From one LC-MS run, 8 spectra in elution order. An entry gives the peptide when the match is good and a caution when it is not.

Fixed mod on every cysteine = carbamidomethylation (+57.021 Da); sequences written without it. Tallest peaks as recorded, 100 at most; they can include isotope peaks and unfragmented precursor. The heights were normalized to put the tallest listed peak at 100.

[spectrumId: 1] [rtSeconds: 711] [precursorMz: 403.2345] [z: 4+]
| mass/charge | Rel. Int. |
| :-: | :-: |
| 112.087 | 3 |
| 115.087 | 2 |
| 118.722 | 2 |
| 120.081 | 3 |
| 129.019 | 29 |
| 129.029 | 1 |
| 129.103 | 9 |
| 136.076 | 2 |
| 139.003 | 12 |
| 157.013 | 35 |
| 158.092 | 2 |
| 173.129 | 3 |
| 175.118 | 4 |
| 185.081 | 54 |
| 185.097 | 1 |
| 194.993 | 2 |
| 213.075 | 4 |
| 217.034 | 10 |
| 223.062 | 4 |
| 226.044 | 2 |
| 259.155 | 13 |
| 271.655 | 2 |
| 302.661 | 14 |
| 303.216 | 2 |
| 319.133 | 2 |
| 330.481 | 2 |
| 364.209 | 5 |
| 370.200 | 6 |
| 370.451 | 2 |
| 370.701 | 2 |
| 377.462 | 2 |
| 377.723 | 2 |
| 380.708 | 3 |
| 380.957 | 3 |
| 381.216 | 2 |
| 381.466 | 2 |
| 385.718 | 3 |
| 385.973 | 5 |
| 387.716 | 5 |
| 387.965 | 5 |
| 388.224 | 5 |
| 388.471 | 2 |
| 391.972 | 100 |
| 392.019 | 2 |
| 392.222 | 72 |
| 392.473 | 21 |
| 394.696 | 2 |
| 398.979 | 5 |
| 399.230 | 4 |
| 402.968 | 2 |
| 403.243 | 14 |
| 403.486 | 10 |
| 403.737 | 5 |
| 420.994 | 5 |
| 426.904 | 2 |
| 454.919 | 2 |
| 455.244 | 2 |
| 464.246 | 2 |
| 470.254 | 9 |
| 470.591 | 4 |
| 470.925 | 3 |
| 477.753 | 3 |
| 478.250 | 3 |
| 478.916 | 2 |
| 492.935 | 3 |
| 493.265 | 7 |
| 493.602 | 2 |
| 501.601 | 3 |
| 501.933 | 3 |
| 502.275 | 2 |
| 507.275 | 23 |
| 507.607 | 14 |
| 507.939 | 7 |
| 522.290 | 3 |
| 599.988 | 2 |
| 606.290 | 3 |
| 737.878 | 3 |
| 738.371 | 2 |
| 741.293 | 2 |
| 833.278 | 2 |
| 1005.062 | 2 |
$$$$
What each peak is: no ion series assigned
Peptide: no reliable match

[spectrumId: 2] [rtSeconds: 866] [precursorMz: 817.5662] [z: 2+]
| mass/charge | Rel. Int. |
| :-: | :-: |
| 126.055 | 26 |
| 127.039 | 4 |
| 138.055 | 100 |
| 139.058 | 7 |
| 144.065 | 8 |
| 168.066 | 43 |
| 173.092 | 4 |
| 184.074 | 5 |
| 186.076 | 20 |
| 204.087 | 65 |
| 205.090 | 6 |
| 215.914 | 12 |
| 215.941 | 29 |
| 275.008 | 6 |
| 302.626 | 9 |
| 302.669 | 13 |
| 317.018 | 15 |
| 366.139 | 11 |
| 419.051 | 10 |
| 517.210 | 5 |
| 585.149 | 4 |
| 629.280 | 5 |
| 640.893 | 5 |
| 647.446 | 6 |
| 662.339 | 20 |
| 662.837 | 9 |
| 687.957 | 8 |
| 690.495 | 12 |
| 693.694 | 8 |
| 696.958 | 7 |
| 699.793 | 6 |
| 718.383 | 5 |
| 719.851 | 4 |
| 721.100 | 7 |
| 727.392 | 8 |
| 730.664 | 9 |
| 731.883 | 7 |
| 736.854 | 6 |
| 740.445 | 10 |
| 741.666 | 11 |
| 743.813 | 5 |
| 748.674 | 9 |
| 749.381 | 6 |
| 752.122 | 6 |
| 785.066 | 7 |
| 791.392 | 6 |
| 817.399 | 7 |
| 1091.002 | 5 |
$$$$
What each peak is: no ion series assigned
Peptide: not identified

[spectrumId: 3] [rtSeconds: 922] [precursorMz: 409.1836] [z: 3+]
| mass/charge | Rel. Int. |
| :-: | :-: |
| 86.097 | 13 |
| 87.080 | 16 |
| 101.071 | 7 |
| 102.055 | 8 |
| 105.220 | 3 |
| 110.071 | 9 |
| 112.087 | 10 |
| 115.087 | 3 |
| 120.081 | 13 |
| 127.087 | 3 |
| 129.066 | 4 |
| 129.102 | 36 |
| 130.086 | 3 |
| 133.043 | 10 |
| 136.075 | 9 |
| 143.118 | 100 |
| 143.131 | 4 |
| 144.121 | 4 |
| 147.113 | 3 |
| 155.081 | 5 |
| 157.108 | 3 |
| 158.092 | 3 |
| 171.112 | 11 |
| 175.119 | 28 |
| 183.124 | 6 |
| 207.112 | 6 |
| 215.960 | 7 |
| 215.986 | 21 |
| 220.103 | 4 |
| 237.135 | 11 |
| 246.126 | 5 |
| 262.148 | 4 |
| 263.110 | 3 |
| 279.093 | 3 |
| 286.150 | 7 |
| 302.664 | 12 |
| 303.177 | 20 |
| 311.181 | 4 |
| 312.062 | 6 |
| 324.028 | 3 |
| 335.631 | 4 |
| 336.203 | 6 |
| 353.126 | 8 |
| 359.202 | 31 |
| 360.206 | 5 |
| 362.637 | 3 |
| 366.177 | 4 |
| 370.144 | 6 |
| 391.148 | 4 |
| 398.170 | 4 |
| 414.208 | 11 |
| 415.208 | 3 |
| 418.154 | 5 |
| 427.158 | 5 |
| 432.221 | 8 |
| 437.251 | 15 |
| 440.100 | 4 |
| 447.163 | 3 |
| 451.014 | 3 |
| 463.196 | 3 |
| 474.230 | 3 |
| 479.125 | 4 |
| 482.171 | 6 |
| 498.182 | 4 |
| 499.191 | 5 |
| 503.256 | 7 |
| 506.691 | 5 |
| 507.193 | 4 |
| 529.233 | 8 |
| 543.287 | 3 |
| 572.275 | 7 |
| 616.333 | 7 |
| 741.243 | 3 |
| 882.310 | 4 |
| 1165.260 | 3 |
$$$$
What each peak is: no ion series assigned
Peptide: not identified

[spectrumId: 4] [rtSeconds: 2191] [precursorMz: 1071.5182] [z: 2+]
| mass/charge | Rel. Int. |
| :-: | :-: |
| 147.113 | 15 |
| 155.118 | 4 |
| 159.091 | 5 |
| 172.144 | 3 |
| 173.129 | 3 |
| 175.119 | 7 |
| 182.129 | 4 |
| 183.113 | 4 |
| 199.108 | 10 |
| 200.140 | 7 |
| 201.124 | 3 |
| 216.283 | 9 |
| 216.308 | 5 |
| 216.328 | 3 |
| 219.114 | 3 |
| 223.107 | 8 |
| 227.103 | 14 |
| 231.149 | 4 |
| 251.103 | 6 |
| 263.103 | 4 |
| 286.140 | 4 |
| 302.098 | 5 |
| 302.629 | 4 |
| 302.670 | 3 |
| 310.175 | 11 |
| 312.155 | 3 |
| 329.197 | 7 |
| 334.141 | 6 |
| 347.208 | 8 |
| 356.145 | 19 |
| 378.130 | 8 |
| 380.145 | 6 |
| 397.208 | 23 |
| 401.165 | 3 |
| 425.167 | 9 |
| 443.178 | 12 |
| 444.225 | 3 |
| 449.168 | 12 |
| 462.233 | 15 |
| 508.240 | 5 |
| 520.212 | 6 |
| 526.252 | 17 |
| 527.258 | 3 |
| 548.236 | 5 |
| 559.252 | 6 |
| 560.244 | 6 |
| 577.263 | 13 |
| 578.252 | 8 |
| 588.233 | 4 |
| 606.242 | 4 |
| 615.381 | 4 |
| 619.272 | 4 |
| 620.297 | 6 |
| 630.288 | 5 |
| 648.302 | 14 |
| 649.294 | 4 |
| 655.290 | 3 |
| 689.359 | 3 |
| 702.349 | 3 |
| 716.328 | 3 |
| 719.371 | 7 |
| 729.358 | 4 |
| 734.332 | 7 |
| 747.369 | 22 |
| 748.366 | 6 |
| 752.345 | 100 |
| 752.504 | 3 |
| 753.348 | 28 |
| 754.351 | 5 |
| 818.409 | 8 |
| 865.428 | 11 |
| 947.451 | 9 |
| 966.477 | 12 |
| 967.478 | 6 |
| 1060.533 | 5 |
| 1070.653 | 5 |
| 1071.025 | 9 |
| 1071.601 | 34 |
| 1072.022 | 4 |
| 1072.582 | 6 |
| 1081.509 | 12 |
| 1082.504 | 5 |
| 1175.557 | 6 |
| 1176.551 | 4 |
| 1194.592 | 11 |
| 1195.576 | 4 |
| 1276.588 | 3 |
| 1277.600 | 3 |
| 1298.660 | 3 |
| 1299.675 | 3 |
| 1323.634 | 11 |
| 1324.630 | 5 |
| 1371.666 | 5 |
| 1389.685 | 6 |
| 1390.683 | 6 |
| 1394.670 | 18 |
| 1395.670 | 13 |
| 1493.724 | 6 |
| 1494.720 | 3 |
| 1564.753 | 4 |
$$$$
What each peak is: no ion series assigned
Peptide: not identified

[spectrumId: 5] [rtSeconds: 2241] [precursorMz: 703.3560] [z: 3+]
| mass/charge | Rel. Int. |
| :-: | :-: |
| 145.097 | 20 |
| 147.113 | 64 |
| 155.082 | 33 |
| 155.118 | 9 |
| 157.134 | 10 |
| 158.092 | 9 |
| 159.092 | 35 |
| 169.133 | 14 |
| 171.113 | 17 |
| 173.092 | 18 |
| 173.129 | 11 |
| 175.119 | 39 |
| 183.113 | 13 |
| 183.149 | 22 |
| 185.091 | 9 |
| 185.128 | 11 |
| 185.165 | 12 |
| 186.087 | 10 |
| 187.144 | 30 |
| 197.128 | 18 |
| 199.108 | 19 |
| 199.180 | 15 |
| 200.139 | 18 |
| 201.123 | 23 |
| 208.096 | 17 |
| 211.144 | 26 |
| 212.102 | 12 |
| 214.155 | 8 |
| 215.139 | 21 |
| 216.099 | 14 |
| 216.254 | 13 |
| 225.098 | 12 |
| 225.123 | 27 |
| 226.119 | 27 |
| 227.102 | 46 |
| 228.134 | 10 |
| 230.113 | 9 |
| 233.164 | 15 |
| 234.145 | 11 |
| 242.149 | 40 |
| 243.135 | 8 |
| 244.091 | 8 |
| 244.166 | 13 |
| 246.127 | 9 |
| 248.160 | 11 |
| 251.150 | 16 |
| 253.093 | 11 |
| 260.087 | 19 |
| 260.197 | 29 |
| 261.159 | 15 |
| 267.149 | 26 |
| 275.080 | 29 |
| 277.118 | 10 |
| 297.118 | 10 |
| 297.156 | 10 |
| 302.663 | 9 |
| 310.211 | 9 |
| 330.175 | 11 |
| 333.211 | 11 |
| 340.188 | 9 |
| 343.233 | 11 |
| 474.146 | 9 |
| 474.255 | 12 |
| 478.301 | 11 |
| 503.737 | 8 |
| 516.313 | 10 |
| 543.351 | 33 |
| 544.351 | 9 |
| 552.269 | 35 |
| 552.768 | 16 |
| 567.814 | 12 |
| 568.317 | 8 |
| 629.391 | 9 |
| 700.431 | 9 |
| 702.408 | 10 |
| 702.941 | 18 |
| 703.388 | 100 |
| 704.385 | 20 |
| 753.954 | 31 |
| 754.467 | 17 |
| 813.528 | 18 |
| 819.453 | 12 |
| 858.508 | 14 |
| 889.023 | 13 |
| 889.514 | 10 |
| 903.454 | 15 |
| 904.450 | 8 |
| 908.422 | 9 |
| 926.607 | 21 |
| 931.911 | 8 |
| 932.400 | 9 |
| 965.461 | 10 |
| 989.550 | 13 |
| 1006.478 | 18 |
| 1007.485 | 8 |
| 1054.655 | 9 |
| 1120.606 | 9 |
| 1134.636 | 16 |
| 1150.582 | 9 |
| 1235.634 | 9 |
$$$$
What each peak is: 147.113 y1, 234.145 y2, 333.211 y3, 543.351 y5, 819.453 y7, 989.550 y9, 275.080 b2, 215.139 y4-NH3++, 544.351 y5 13C
Peptide: NCISNCKELGIFEPLVSK (85%)
Calculated monoisotopic mass: 2107.0442 Da
Precursor mass error: +0.9 ppm
Order not fixed by the main ion series: N1-C2, I3-L9, G10-I11, F12-E13, P14-L15

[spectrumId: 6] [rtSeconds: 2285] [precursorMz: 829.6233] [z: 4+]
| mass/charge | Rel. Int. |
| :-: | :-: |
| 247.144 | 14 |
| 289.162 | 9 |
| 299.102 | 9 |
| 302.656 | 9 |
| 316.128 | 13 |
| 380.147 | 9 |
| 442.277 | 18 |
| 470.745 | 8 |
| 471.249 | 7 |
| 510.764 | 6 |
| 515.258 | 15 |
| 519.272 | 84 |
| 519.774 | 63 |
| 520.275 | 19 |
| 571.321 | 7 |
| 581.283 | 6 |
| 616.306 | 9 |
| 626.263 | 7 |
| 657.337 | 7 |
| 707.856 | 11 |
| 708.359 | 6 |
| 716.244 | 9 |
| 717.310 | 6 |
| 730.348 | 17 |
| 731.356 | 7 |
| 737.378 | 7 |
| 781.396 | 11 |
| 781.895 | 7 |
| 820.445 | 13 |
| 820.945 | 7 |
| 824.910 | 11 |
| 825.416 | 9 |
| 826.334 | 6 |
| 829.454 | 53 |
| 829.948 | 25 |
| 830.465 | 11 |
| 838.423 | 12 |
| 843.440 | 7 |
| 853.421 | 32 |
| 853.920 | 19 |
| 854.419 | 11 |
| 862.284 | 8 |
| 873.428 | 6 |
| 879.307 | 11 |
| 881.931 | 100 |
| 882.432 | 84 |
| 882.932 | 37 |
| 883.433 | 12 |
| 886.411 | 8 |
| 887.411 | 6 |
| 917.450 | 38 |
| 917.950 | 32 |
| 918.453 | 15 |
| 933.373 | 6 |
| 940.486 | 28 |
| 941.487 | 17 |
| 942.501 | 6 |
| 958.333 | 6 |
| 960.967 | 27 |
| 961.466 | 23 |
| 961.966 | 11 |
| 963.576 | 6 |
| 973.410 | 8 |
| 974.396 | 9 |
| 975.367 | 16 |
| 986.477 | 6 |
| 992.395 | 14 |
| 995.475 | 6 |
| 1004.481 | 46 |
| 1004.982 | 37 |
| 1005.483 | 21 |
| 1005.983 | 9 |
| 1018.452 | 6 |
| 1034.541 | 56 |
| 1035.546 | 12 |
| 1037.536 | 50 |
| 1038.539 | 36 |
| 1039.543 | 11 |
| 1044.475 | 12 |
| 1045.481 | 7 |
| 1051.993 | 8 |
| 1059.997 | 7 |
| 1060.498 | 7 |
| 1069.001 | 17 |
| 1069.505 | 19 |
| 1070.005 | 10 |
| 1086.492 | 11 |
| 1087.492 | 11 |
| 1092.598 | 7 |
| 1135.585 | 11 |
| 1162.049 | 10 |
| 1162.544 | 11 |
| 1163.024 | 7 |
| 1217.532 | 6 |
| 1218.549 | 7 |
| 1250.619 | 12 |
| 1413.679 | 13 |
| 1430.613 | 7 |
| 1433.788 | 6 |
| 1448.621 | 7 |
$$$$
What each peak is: no ion series assigned
Peptide: none found

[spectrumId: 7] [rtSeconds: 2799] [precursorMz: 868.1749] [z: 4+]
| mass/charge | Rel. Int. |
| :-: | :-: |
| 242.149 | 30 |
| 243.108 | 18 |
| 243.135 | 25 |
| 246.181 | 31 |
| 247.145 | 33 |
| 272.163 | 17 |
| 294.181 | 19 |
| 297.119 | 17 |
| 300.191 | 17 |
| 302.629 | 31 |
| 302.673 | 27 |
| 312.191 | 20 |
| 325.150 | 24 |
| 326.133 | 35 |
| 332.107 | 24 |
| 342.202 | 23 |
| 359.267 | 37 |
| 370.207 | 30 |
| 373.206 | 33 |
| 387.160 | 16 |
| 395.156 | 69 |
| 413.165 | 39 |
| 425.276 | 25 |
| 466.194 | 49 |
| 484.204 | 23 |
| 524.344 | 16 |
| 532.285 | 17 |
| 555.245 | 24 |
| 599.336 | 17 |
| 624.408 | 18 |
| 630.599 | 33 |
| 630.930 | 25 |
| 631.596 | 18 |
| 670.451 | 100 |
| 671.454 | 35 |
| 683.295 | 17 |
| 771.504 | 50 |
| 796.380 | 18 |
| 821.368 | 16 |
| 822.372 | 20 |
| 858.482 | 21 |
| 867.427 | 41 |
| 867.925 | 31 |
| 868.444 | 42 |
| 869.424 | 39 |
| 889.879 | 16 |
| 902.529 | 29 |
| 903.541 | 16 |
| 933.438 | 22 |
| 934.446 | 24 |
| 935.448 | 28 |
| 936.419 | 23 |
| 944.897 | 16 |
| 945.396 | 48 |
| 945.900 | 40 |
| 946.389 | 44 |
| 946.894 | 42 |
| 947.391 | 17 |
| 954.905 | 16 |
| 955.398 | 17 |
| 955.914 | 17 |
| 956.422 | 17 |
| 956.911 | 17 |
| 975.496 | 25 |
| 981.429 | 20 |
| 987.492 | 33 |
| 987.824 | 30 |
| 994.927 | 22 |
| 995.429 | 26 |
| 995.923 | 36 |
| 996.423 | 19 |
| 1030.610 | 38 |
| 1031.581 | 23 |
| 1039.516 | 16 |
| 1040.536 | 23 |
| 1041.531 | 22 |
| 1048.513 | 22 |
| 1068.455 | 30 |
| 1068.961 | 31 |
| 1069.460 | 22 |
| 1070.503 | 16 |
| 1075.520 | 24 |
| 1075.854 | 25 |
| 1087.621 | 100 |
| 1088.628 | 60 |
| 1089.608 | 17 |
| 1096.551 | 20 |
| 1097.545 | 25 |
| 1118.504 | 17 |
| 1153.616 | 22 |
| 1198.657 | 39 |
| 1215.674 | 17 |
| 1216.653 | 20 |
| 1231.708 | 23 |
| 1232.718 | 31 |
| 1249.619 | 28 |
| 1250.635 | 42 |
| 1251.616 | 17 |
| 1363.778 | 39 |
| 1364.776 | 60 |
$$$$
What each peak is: no ion series assigned
Peptide: unidentified

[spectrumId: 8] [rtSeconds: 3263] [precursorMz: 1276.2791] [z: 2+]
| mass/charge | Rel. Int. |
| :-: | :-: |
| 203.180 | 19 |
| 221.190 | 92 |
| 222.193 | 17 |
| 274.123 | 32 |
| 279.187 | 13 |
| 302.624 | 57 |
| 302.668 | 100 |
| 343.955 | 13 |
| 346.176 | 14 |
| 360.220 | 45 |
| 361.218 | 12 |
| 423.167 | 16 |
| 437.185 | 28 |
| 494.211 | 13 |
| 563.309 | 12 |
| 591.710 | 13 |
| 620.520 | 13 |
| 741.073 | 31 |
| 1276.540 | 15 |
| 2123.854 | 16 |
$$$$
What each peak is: no ion series assigned
Peptide: not identified

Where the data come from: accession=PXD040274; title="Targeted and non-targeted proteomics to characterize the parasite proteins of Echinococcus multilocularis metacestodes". Source species: Echinococcus multilocularis. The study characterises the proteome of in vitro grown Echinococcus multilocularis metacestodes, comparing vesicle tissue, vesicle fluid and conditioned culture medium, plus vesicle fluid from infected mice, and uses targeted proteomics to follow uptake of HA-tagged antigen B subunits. Experimental condition: material: metacestode vesicle tissue; method: nanoLC C18, Q Exactive, data-dependent label-free. Proteins were subjected to digestion with trypsin. Fragmentation type: HCD.